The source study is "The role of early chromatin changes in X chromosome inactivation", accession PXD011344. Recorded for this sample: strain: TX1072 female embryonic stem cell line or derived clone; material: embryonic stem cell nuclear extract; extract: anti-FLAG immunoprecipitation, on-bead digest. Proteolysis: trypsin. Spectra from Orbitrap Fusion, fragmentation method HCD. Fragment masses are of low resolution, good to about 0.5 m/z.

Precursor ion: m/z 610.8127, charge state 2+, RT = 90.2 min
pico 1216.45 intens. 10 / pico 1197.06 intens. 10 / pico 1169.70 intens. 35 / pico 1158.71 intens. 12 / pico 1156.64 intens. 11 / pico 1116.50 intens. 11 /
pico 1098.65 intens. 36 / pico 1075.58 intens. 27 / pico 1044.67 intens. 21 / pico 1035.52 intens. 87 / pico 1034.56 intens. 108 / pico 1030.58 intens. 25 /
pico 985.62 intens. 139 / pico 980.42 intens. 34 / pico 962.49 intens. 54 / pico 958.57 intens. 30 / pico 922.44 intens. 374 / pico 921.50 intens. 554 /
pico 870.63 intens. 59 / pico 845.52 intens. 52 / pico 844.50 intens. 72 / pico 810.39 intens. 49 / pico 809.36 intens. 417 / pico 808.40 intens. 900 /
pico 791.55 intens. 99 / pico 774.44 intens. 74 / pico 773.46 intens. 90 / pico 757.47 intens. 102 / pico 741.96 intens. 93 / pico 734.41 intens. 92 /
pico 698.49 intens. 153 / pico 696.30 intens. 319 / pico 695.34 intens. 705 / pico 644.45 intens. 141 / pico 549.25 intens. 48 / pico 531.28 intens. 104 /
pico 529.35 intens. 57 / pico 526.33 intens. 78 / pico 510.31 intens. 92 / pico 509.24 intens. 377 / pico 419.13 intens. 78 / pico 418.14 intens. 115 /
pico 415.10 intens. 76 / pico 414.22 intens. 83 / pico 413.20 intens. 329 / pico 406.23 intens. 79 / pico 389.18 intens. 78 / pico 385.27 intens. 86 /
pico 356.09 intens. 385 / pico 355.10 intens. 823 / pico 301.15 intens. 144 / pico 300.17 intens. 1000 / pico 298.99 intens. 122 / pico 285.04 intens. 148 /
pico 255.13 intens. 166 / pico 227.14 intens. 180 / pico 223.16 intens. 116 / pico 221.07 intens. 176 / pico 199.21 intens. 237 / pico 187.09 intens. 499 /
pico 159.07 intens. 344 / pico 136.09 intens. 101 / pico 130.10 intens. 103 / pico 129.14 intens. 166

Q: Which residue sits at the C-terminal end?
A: Lysine, K.

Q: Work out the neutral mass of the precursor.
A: 1219.611 Da, obtained as 2 × (m/z − 1.00728).

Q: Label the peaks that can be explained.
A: 406.23: y3 +QMK, 509.24: y4 +C, 695.34: y5 +W, 808.40: y6 +L, 921.50: y7 +L, 1034.56: y8 +L, 187.09: b2 +DA, 300.17: b3 +L, 413.20: b4 +L, 526.33: b5 +L, 129.14: y1-H2O, 389.18: y3-NH3, 385.27: a4, 414.22: b4 M+1, 510.31: y4 M+1, 696.30: y5 M+1, 809.36: y6 M+1, 922.44: y7 M+1, 1035.52: y8 M+1

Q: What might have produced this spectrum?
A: DALLLWCQMK
How sure: 0.99
Alternatives: none

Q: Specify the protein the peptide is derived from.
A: Spectrin beta chain, erythrocytic (Sptb, P15508), residues 177 to 186; the same sequence is also encoded elsewhere (other genes: 3).